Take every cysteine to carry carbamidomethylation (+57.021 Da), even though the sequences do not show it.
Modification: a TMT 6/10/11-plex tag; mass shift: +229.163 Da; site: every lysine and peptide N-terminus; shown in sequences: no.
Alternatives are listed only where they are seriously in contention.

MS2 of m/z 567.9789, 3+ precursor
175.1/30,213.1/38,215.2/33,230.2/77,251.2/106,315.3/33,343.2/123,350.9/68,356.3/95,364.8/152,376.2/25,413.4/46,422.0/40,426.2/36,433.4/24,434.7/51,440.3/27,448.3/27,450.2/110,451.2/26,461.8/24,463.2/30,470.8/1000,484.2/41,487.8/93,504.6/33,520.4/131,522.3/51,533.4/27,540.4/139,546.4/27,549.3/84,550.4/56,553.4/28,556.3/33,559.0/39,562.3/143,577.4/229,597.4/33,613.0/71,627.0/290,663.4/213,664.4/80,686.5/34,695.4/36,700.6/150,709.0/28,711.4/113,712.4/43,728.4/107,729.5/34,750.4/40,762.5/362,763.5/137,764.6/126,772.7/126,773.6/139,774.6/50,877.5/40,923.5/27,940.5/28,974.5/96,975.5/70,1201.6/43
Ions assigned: y1 at 175.1 | y3 at 450.2 | y4 at 549.3 | y5 at 663.4 | y6 at 762.5 | y7 at 877.5 | y8 at 974.5 | y8^2 at 487.8 | y10 at 1201.6 | b2^2 at 251.2 | b4 at 728.4 | b4^2 at 364.8 | b5^2 at 413.4 | b6 at 940.5 | b6^2 at 470.8 | b7^2 at 520.4 | b8^2 at 577.4 | b9^2 at 627.0 | b10^2 at 700.6 | b2-NH3 at 484.2 | b3-NH3 at 597.4 | b4-NH3 at 711.4 | b6-NH3 at 923.5 | b6-H2O^2 at 461.8 | prec-H2O^3 at 562.3 | y3 iso1 at 451.2 | y5 iso1 at 664.4 | b4-NH3 iso1 at 712.4 | b4 iso1 at 729.5 | y6 iso1 at 763.5 | y8 iso1 at 975.5
ID: RDLNPDVNVFQR (99%)
Mods: only the fixed ones
Precursor error: -0.7 ppm
Explained intensity: 69%
Bonds covered: 9 of 11
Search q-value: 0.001
Neutral mass: 1700.915 Da
Peptide ends: one end was not made by the enzyme

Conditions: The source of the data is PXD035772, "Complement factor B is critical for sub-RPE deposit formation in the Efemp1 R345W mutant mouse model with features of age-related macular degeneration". Biological source: Mus musculus. The proteins had been digested by trypsin. The measurements used Orbitrap Fusion Lumos as the mass spectrometer and CID for fragmentation. Fragments were measured at unit resolution, so match them within 0.5 m/z.